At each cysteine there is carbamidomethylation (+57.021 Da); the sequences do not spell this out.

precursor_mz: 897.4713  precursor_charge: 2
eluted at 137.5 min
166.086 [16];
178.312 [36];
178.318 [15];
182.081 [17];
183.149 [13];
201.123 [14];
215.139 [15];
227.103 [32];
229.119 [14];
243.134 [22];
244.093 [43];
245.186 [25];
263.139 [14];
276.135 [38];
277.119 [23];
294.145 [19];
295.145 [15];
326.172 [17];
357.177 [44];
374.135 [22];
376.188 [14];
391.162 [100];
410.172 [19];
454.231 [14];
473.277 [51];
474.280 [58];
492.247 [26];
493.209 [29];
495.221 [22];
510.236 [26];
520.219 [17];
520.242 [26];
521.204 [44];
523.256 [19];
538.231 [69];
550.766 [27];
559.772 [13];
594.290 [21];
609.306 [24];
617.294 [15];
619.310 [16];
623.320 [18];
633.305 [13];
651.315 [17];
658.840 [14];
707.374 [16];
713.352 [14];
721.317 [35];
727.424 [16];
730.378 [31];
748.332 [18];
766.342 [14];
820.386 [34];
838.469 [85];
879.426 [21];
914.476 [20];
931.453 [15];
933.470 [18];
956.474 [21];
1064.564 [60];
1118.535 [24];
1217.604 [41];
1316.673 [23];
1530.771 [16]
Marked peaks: y2 = 245.186, y8 = 838.469, y10 = 1064.564, b2 = 243.134, b3 = 357.177, b4 = 520.242, b5 = 617.294, b6 = 730.378, b8 = 956.474, b6-NH3 = 713.352, a2 = 215.139, a4 = 492.247, int(PGPNE) = 495.221, int(PGPNEV) = 594.290
What it could be:
1. LENYPIPEPGPNEVLL	probable
PTMs: none; Molecular formula: C83H128N18O26; Matched intensity: 25%; Bonds covered: 7 of 15; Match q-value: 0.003; Protein: Sorbitol dehydrogenase (SORD, Q00796); Species: Homo sapiens; Observed mass: 1792.928 Da; Cleavage: one end was not made by the enzyme; Order taken from the database: L1-E2, P7-E8, P9-V14

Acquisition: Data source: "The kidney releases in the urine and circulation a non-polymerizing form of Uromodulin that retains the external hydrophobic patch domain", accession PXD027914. In terms of species, the sample is from Homo sapiens. Sample details: method: Orbitrap Fusion Lumos, chymotrypsin digest, EThcD. Proteolysis: chymotrypsin. Frag. method: HCD.